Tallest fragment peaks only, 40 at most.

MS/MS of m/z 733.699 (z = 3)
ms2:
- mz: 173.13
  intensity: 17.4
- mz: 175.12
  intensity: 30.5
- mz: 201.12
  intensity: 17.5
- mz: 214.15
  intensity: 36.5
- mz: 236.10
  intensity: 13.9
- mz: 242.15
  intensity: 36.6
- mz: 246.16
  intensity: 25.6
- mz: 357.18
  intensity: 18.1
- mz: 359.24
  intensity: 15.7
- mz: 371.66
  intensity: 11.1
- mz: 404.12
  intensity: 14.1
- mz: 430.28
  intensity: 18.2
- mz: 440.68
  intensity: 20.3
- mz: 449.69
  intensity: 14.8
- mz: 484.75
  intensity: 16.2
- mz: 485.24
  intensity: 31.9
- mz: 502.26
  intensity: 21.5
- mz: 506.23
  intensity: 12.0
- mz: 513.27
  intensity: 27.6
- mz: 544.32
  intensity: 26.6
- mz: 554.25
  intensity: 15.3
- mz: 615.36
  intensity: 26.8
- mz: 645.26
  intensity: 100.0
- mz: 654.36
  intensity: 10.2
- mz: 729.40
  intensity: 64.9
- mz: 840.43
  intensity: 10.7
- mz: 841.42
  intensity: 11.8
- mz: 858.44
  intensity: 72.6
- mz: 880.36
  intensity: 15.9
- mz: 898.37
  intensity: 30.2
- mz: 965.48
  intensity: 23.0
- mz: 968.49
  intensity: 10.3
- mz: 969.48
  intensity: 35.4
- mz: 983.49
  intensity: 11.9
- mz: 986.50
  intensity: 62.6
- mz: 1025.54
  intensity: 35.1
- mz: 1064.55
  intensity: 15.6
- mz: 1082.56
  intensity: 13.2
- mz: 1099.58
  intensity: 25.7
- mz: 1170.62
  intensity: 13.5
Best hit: (cam)-IADQC(cam)PSSLAIQENANALAR
Posterior probability: 75%
Precursor neutral mass: 2198.075 Da
Peak annotations: internal SL-CO (173.13), y1 (175.12), internal SL (201.12), a2 (214.15), b2 (242.15), y2 (246.16), b3 (357.18), y3 (359.24), internal DQC(cam) (404.12), y4 (430.28), y9-H2O^2 (484.75), b4 (485.24), y5 (544.32), y6 (615.36), b5 (645.26), y7 (729.40), y8-H2O (840.43), y8-NH3 (841.42), y8 (858.44), b8-H2O (898.37), y9-H2O (968.49), y9-NH3 (969.48), y9 (986.50), y10-NH3 (1082.56), y10 (1099.58), y11 (1170.62)

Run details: Cleavage enzyme: trypsin. Fragment ions were generated by HCD.